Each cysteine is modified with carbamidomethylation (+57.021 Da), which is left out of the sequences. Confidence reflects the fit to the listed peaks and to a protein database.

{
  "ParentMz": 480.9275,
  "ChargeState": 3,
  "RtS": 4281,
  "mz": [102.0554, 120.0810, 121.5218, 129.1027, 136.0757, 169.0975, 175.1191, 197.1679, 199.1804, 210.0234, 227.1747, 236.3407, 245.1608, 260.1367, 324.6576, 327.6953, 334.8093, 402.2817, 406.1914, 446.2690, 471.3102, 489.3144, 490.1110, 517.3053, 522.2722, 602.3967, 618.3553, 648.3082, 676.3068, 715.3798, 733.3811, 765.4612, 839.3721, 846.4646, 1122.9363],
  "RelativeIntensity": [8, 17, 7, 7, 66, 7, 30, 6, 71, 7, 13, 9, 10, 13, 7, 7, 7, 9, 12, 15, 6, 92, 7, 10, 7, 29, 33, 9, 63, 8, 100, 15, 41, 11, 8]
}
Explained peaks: y_1 175.1191, y_3 402.2817, y_4 489.3144, y_4^2 245.1608, y_5 602.3967, y_6 765.4612, b_6 676.3068, b_7 839.3721, a_6 648.3082, imm. E 102.0554, imm. F 120.0810, imm. Y 136.0757
Proposed peptide: GGREFEYLSVKR
Estimated probability: 90%
Could also be: none
Modified residues: none
Precursor error: +5.9 ppm
Matched intensity: 51%
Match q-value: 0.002
Neutral mass: 1439.761 Da
Residues the ladder does not order: G1-E6, V10-K11
Probably co-isolated: LIDTAGLTR (2+), giving b_2 227.1747, y_4 446.2690, y_5 517.3053, y_6 618.3553, y_7 733.3811, y_8 846.4646

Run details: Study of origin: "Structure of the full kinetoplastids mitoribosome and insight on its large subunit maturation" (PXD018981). The study covers Leishmania tarentolae and Trypanosoma cruzi cruzi. Cleaved with trypsin. The peptides were measured on Q Exactive.